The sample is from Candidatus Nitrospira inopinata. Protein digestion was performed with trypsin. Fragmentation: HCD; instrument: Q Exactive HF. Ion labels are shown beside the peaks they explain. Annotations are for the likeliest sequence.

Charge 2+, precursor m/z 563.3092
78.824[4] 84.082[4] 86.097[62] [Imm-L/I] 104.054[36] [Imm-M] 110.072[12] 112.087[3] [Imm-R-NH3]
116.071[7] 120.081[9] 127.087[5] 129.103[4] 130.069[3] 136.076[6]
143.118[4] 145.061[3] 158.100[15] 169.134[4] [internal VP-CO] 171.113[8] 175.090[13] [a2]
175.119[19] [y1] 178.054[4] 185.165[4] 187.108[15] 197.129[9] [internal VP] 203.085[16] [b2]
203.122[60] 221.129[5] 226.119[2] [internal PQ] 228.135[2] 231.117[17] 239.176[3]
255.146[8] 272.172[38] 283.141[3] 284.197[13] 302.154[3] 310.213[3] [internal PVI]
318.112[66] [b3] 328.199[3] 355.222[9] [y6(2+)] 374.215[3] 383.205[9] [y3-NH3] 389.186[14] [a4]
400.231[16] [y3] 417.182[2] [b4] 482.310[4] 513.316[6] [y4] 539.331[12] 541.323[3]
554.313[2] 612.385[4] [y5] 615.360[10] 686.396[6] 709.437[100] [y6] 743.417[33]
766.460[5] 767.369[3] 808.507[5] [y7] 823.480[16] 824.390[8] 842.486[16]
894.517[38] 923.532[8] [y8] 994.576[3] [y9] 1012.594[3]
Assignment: MADVPVIPQR [95%] / MADVPVIQPR [5%]
Two adjacent residues could be the other way round.
Error: +2.3 ppm; Intensity explained: 49%; Bonds covered: 8 of 9; Taxon: Candidatus Nitrospira